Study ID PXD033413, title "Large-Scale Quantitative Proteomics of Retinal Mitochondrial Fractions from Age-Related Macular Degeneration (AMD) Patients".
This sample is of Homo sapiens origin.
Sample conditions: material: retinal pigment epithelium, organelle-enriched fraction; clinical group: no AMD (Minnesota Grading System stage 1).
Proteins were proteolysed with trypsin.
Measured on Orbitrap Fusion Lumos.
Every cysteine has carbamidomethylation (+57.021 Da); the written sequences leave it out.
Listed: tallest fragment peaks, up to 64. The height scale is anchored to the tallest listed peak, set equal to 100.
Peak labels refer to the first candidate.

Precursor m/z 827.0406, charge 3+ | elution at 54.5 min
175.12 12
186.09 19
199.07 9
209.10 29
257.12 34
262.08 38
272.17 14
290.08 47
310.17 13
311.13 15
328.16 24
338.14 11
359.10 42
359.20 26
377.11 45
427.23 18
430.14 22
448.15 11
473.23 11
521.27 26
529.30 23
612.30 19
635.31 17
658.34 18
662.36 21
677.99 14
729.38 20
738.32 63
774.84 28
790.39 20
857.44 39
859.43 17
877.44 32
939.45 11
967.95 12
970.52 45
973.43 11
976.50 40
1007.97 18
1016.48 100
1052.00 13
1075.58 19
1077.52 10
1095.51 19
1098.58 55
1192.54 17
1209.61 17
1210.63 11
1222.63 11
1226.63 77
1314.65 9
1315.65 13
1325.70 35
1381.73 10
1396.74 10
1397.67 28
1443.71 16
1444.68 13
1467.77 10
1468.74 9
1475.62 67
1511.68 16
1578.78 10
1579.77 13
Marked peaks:
310.17: y_2
521.27: y_4
635.31: y_5
859.43: y_14++
939.45: y_15++
967.95: y_16++
1016.48: y_17++
1052.00: y_18++
1095.51: y_19++
290.08: b_2
377.11: b_3
448.15: b_4
473.23: y_8-NH3++
1325.70: y_11-H2O
1007.97: y_17-NH3++
359.10: b_3-H2O
430.14: b_4-H2O
262.08: a_2
Sequences that fit:
#1 CESAPGCGVW[+31.9898]QRPVIDNPNYK | 35%